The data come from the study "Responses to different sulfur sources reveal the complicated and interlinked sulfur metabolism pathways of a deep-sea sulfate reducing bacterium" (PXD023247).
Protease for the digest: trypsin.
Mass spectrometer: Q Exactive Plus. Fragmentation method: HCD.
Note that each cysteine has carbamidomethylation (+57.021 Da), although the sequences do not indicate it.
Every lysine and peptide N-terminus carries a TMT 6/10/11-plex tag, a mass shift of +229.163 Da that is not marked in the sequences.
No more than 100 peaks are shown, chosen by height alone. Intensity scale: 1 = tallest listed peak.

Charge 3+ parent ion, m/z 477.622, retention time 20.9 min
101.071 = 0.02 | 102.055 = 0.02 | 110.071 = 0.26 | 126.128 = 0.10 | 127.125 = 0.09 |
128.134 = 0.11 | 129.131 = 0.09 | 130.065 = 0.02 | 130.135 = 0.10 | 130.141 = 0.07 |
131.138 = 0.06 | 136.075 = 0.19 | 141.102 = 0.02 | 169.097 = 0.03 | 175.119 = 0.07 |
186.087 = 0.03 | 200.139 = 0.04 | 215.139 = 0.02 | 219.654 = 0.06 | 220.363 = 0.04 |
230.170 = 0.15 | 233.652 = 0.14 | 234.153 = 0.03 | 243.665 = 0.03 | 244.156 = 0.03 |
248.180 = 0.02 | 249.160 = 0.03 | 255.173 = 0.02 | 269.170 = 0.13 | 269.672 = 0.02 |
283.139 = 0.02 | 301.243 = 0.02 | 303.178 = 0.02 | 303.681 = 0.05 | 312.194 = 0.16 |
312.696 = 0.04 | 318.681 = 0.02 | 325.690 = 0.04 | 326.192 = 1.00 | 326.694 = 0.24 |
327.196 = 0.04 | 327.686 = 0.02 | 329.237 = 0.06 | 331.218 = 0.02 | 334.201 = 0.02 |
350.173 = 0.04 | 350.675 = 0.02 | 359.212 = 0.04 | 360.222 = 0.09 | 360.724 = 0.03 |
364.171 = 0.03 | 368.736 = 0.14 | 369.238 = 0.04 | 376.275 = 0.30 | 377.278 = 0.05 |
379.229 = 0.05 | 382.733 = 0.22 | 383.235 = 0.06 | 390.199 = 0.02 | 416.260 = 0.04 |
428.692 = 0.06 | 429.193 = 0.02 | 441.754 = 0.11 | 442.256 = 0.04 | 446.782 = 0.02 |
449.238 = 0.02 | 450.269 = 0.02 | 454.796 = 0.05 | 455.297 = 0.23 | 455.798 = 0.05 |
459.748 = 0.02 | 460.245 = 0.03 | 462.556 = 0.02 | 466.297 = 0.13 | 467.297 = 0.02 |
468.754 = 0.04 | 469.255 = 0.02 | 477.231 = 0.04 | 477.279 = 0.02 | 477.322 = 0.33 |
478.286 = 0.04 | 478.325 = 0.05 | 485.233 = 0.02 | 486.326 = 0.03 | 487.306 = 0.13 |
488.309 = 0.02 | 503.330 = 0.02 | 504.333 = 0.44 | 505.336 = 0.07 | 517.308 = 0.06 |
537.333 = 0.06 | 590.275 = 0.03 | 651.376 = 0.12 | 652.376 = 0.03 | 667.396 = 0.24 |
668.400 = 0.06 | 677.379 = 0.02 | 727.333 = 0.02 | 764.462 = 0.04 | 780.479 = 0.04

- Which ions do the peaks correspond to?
  376.28 = y1 | 504.33 = y2 | 667.40 = y3 | 334.20 = y3^2 | 780.48 = y4 | 329.24 = b1 | 466.30 = b2 | 233.65 = b2^2 | 537.33 = b3 | 269.17 = b3^2 | 651.38 = b4 | 326.19 = b4^2 | 764.46 = b5 | 382.73 = b5^2 | 486.33 = y2-H2O | 487.31 = y2-NH3 | 244.16 = y2-NH3^2 | 325.69 = y3-NH3^2 | 301.24 = a1 | 186.09 = internal-AN | 101.07 = immonium Q | 110.07 = immonium H | 136.08 = immonium Y | 230.17 = tag ion | 126.13 = reporter | 127.13 = reporter | 128.13 = reporter | 129.13 = reporter | 130.14 = reporter | 130.14 = reporter | 131.14 = reporter | 234.15 = b2^2 isotope | 269.67 = b3^2 isotope | 326.69 = b4^2 isotope | 327.20 = b4^2 2nd isotope | 377.28 = y1 isotope | 383.24 = b5^2 isotope | 467.30 = b2 isotope | 488.31 = y2-NH3 isotope | 505.34 = y2 isotope | 652.38 = b4 isotope | 668.40 = y3 isotope

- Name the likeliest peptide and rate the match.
  VHANLYQK (99%)

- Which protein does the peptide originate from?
  Rubrerythrin family protein (DQK91_17010, A0A6P1ZDZ5), residues 112 to 119.